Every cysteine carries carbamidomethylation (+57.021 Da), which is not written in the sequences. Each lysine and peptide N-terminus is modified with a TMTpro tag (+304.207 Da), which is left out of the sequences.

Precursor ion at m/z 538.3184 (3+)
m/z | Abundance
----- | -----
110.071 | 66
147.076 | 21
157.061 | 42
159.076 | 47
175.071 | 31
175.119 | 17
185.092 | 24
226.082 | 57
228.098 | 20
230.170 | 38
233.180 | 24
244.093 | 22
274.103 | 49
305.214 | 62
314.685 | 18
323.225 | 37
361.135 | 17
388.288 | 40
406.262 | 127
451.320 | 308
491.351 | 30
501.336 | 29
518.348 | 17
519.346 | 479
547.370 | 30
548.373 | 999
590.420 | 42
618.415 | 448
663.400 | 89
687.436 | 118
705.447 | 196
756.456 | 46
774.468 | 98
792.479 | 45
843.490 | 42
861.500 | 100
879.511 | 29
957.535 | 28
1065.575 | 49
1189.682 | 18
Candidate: TLVSSSADPK (confidence 99%)
PTMs: only the fixed ones
Molecular formula: C58[13C]14H123N13[15N]4O23
Cleavages seen: 9 of 9
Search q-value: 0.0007
Measured neutral mass: 1611.933 Da
Order not shown by the fragments: none
Marked peaks:
* 147.076 = internal-SS-CO
* 157.061 = internal-SS-H2O
* 159.076 = internal-SA
* 175.071 = internal-SS
* 274.103 = internal-SAD
* 305.214 = cleaved tag
* 361.135 = internal-SSAD
* 406.262 = b(1)
* 451.320 = y(1)
* 491.351 = a(2)
* 501.336 = b(2)-H2O
* 519.346 = b(2)
* 548.373 = y(2)
* 590.420 = a(3)
* 618.415 = b(3)
* 663.400 = y(3)
* 687.436 = b(4)-H2O
* 705.447 = b(4)
* 774.468 = b(5)-H2O
* 792.479 = b(5)
* 861.500 = b(6)-H2O
* 879.511 = b(6)
* 1065.575 = b(8)
* 1189.682 = y(9)-H2O

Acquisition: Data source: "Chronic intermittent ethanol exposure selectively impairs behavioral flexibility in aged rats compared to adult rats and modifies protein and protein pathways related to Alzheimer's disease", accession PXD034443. The sample was sourced from Rattus norvegicus. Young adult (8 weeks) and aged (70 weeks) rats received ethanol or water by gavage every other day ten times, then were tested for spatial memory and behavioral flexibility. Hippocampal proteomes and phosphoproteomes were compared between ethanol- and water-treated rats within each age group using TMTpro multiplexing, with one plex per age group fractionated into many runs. The sample: material: hippocampus; time: aged (70 weeks old at start); tmt mix: ethanol gavage and water gavage rats; fraction: 6. Proteins were cut into peptides with trypsin. Instrument for these spectra: Q Exactive HF.